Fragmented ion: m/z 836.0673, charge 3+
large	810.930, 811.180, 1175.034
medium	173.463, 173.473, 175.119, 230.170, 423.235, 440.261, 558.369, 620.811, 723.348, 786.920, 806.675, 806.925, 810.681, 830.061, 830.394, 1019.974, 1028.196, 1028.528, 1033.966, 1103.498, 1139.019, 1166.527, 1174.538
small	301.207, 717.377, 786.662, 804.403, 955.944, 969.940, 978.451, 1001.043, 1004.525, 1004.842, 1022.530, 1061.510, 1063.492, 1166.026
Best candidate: no peptide assigned

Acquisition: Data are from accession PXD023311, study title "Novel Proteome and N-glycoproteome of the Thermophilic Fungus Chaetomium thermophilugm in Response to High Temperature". The sample was sourced from Thermochaetoides thermophila. Recorded for this sample: strain: CGMCC 3.17990; material: mycelium; medium: CCM medium; time: 3 days growth; temperature: 30, 50 and 55 °C mixed in one TMT set; fraction: 2. Digest: trypsin. Which instrument and fragmentation? Q Exactive Plus and HCD.